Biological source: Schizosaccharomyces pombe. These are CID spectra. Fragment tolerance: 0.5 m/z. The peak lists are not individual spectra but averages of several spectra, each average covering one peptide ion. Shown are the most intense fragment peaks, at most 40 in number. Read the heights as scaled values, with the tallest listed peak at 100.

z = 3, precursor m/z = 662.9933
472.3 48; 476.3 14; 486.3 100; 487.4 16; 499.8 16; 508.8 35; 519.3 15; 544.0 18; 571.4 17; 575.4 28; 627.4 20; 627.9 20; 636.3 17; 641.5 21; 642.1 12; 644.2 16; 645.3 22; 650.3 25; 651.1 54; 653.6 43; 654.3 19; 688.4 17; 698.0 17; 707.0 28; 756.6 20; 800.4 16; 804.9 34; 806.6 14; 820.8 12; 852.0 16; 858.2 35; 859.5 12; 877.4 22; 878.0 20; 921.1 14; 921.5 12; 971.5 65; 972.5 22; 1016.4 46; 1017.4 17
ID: EHIDASFTDPDAIVELSK
Confidence: near certain
PTMs: none
Molecular formula: C87H135N21O32
Monoisotopic mass: 1985.9582 Da
Explained intensity: 53%
Backbone bonds with an ion: 8 of 17
Protein: Phosphoribosylaminoimidazole carboxylase (ade6, P15567)
Position in protein: 48-65
Order not fixed by the main ion series: E1-F7, P10-A12, S17-K18
Marked peaks:
* 476.3 = y4
* 486.3 = y9^2+
* 499.8 = b9-H2O^2+
* 508.8 = b9^2+
* 544.0 = y10^2+
* 575.4 = y5
* 641.5 = b12-H2O^2+
* 650.3 = b12^2+
* 688.4 = y6
* 698.0 = b13-H2O^2+
* 707.0 = b13^2+
* 756.6 = b14^2+
* 800.4 = b7
* 820.8 = b15^2+
* 877.4 = b16^2+
* 971.5 = y9
* 972.5 = y9 isotope
* 1016.4 = b9
* 1017.4 = b9 isotope